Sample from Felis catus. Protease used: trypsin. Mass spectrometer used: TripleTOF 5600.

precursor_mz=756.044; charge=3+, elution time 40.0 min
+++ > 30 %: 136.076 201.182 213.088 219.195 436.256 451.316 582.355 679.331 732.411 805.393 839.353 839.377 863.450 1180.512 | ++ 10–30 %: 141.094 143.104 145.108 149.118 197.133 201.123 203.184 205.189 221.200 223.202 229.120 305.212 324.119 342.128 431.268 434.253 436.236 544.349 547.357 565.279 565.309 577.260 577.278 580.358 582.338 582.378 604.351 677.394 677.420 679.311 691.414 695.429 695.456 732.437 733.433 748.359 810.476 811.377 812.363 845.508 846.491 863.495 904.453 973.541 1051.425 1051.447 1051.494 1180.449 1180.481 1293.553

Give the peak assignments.
ion	m/z
y1	451.316
y2	582.355
y3	695.456
y4	810.476
y5	973.541
b1	436.256
b3	679.331
b4	839.377
b6	1051.447
b7	1180.481
b8	1293.553
a4	811.377
int PDE-H2O	324.119
int PDE	342.128
imm. Y	136.076
tag ion	305.212

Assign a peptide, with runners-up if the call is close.
[+304.2054]-MENC[+57.0215]PDELYDIMK[+304.2054] [probable]

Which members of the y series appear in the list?
y1, y2, y3, y4 and y5.

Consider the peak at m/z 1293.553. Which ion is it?
m/z 1293.553 = b8; the first 8 residues (MENCPDEL), charge 1+.

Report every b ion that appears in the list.
b1, b3, b4, b6, b7 and b8.